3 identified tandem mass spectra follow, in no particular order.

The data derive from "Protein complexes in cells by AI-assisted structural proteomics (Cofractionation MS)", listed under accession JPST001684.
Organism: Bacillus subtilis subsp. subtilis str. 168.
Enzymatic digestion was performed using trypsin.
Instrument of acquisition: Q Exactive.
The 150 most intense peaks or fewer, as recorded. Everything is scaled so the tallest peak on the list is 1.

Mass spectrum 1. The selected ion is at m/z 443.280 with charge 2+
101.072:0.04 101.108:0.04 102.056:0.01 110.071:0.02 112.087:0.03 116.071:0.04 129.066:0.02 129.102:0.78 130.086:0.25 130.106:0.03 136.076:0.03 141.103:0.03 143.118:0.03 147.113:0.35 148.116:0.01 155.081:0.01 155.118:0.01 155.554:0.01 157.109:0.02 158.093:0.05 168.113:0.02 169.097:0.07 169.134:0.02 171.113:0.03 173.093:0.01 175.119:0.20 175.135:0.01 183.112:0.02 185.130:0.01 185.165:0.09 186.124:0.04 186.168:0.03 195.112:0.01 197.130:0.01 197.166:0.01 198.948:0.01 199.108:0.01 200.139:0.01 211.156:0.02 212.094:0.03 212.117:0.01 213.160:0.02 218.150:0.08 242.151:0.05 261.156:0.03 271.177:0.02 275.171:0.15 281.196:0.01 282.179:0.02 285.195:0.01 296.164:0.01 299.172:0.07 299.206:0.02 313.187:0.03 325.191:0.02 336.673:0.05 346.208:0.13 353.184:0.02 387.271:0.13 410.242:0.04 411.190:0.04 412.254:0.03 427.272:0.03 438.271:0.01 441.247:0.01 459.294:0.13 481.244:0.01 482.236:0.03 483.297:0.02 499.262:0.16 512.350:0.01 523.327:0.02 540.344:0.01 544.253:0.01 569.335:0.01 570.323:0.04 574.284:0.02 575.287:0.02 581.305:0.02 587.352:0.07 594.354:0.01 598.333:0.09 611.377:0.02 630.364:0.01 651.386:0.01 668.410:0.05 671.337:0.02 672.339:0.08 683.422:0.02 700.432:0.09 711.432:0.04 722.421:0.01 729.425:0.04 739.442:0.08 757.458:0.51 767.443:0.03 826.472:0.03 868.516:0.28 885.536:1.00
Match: KGLQLAGAK
Match confidence: 99%
PTMs: none
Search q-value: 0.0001
From protein: Nucleoside diphosphate kinase (ndk, P31103)
Fragment assignments: 101.072 is Imm-Q, 101.108 is a1, 129.102 is y1-H2O, 130.086 is y1-NH3, 130.106 is y1-H2O 13C, 147.113 is y1, 148.116 is y1 13C, 168.113 is b2-H2O, 169.097 is b2-NH3, 186.124 is b2, 200.139 is y2-H2O, 218.150 is y2, 242.151 is int LAG, 275.171 is y3, 281.196 is b3-H2O, 282.179 is b3-NH3, 299.172 is int GLQ, 299.206 is b3, 313.187 is int QLA, 346.208 is y4, 410.242 is b4-NH3, 412.254 is int GLQL, 427.272 is b4, 459.294 is y5, 523.327 is b5-NH3, 540.344 is b5, 570.323 is y6-NH3, 587.352 is y6, 594.354 is b6-NH3, 611.377 is b6, 651.386 is b7-NH3, 668.410 is b7, 683.422 is y7-NH3, 700.432 is y7, 722.421 is b8-NH3, 739.442 is b8, 757.458 is y8

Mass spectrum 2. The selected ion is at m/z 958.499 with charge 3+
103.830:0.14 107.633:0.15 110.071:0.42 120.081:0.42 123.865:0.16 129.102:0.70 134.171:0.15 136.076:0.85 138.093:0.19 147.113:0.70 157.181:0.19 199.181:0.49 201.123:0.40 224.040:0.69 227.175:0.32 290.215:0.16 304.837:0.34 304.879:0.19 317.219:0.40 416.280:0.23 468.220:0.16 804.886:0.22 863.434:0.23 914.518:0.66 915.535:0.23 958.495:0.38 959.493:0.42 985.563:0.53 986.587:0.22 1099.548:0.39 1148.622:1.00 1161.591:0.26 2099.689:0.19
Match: ILQM[Oxidation]HANSREEISTVYAGDIAAAVGLK
Match confidence: 90%
PTMs: oxidation on M4
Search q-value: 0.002
From protein: Elongation factor G (fusA, P80868)
Fragment assignments: 110.071 is Imm-H, 129.102 is y1-H2O, 136.076 is Imm-Y, 147.113 is y1, 199.181 is a2, 201.123 is int IS, 227.175 is b2, 317.219 is y3, 416.280 is y4, 804.886 is b14-H2O^2+, 863.434 is b15^2+, 914.518 is y10, 958.495 is p^3+, 985.563 is y11, 1148.622 is y12

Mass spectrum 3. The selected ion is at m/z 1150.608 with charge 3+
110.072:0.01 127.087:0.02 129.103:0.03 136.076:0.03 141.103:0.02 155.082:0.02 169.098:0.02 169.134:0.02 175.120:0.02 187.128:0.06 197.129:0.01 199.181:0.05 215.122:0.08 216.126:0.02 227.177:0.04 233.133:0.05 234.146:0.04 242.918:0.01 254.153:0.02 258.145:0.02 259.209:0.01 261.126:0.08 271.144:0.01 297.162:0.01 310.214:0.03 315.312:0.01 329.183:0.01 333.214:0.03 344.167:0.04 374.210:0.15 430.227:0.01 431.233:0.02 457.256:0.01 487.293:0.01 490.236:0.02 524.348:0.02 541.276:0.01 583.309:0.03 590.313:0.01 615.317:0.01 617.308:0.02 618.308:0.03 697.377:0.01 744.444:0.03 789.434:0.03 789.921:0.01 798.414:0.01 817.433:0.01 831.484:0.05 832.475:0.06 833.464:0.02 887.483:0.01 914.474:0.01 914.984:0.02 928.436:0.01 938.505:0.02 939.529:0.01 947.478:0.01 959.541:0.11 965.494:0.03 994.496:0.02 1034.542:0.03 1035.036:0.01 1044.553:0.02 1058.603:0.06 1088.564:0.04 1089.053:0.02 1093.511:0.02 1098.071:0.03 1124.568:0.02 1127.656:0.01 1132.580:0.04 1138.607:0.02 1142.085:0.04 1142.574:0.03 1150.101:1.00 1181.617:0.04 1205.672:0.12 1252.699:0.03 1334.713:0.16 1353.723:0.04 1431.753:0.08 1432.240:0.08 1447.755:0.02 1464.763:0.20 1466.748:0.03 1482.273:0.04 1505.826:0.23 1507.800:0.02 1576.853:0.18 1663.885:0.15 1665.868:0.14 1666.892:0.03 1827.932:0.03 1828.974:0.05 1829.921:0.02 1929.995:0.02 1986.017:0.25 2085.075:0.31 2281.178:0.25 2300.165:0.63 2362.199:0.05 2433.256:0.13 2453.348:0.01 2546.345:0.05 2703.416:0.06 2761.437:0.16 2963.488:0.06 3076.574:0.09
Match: LLM[Oxidation]LTTGGTIASVEGENGLAPGVKADELLSYVSK
Match confidence: 99%
PTMs: oxidation on M3
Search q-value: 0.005
From protein: L-asparaginase 1 (ansA, P26900)
Fragment assignments: 129.103 is y1-H2O, 136.076 is Imm-Y, 199.181 is a2, 227.177 is b2, 234.146 is y2, 258.145 is int ASV, 310.214 is b3-CH4SO, 329.183 is int GGTI, 333.214 is y3, 374.210 is b3, 487.293 is b4, 524.348 is b5-CH4SO, 583.309 is y5, 938.505 is y8, 1088.564 is y21^2+, 1124.568 is y10, 1181.617 is y23^2+, 1252.699 is y11, 1334.713 is y12-NH3, 1431.753 is y29^2+, 1482.273 is y30^2+, 1505.826 is y14, 1576.853 is y15, 2362.199 is y23, 2433.256 is y24, 2546.345 is y25, 2761.437 is y28, 2963.488 is y30, 3076.574 is y31